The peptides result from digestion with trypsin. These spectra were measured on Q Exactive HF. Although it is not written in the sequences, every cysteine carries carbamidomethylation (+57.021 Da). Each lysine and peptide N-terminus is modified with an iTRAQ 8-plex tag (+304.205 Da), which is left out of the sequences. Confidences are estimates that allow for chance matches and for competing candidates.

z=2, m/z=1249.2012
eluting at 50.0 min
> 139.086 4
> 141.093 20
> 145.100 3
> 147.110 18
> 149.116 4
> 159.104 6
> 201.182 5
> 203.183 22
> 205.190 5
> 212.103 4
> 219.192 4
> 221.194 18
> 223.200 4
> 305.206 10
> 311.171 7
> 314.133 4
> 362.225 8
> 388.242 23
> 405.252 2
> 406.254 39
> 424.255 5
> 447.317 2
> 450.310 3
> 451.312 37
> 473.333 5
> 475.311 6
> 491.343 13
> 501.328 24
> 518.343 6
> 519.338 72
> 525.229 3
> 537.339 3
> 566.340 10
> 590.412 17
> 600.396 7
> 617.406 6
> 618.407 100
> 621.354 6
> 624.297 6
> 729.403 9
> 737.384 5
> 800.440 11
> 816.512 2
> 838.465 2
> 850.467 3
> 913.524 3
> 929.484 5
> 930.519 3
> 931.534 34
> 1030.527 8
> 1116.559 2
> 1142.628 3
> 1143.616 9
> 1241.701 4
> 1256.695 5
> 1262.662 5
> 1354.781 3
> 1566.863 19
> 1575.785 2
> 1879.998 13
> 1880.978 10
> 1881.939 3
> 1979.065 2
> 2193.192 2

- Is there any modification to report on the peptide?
  No, none to report.

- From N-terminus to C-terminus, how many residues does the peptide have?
  The peptide has 17 residues.

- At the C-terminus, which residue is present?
  Lysine (K).

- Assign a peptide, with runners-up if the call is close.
  TIVPTDPNVILTEAYDK (prob. 99%)

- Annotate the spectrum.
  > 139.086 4 [none]
> 141.093 20 [none]
> 145.100 3 [none]
> 147.110 18 [none]
> 149.116 4 [none]
> 159.104 6 [none]
> 201.182 5 [none]
> 203.183 22 [none]
> 205.190 5 [none]
> 212.103 4 [PN internal]
> 219.192 4 [none]
> 221.194 18 [none]
> 223.200 4 [none]
> 305.206 10 [none]
> 311.171 7 [PNV internal]
> 314.133 4 [PTD internal]
> 362.225 8 [none]
> 388.242 23 [none]
> 405.252 2 [none]
> 406.254 39 [b1]
> 424.255 5 [PNVI internal]
> 447.317 2 [none]
> 450.310 3 [none]
> 451.312 37 [y1]
> 473.333 5 [none]
> 475.311 6 [none]
> 491.343 13 [a2]
> 501.328 24 [b2-H2O]
> 518.343 6 [none]
> 519.338 72 [b2]
> 525.229 3 [PTDPN internal]
> 537.339 3 [PNVIL internal]
> 566.340 10 [y2]
> 590.412 17 [a3]
> 600.396 7 [b3-H2O]
> 617.406 6 [none]
> 618.407 100 [b3]
> 621.354 6 [none]
> 624.297 6 [PTDPNV internal]
> 729.403 9 [y3]
> 737.384 5 [none]
> 800.440 11 [y4]
> 816.512 2 [b5]
> 838.465 2 [none]
> 850.467 3 [none]
> 913.524 3 [b6-H2O]
> 929.484 5 [y5]
> 930.519 3 [none]
> 931.534 34 [b6]
> 1030.527 8 [y6]
> 1116.559 2 [none]
> 1142.628 3 [b8]
> 1143.616 9 [y7]
> 1241.701 4 [b9]
> 1256.695 5 [y8]
> 1262.662 5 [none]
> 1354.781 3 [b10]
> 1566.863 19 [y11]
> 1575.785 2 [none]
> 1879.998 13 [y14]
> 1880.978 10 [none]
> 1881.939 3 [none]
> 1979.065 2 [y15]
> 2193.192 2 [none]